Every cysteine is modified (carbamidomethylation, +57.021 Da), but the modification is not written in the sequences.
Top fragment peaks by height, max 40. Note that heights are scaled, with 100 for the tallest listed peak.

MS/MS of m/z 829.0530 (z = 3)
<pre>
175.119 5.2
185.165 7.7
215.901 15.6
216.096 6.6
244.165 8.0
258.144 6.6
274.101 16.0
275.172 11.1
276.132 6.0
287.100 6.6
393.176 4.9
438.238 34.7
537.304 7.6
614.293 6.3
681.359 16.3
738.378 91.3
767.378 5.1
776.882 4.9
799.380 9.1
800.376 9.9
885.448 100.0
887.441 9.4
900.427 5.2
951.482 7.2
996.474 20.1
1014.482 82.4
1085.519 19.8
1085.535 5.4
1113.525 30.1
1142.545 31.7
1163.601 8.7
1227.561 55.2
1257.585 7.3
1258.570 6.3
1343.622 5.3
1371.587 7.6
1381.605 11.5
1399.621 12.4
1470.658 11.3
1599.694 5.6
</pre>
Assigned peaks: {"y10²⁺": 614.293, "y9": 1113.525, "y10": 1227.561, "b10": 1258.570, "y12": 1470.658, "y13": 1599.694}
Match: IRQEFPDENENYTGYLPRPM[Oxidation] (0.40); IRQEFPDENENYTGYLP[Oxidation]RPM (0.05); IRQEFPDENENYTGYLPRP[Oxidation]M (0.05); other (0.50)
The fragments leave the site open.

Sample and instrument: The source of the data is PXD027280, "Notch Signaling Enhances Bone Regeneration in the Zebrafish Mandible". Origin (species): Danio rerio. Homogenized mandible tissue protein (200 µg) digested by FASP with LysC and trypsin, C18 desalted; nanoUPLC 180 min reversed-phase gradient on Q Exactive HF, positive ESI, Top15 data-dependent HCD. Sample details: material: regenerating mandible tissue. Protease for the digest: trypsin. Data acquired on Q Exactive HF. Charge deconvolution was applied to those fragments whose charge was readable.